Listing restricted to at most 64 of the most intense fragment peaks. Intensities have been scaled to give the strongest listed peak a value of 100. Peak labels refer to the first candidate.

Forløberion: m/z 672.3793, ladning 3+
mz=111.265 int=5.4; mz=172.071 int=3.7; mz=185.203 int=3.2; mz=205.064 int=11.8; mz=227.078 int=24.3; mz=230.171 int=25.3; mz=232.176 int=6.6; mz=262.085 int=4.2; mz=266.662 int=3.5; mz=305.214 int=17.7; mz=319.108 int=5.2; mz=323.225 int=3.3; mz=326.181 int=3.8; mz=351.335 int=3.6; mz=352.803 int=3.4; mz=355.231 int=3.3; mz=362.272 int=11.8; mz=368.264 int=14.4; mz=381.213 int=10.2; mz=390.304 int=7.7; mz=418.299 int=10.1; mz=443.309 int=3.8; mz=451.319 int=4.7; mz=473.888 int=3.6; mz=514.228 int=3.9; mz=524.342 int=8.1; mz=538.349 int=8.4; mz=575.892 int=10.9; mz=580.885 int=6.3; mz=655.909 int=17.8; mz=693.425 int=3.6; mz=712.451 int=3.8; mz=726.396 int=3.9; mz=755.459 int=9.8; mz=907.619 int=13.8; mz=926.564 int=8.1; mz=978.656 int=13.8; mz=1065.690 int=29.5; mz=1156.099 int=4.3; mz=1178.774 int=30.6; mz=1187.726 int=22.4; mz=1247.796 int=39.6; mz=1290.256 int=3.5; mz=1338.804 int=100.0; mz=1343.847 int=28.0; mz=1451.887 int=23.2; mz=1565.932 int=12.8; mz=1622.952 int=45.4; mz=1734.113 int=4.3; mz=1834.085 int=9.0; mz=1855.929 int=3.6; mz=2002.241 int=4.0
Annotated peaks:
907.619: b3+
978.656: b4+
1065.690: b5+
1178.774: b6+
1338.804: b7+
1451.887: b8+
1565.932: b10+
1622.952: b11+
524.342: b5-H2O++
580.885: b6-H2O++
172.071: internal GGG
205.064: internal GM(+15.99)
262.085: internal GGM(+15.99)
319.108: internal GGGM(+15.99)
305.214: whole tag
Matches:
1) (+304.21)-K(+304.21)GLASLC(+57.02)IGGGM(+15.99)GVA | very high
Chemical formula: C74[13C]14H153N19[15N]4O25S2 | Monoisotopic mass: 2014.1200 Da | Matched intensity: 49% | Backbone bonds with an ion: 8 of 14 | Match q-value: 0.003 | Order not shown by the fragments: K1-L3, M12-A15

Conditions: enzyme=trypsin. Acquisition instrument: Orbitrap Exploris 480. Charge deconvolution was applied to those fragments whose charge was readable.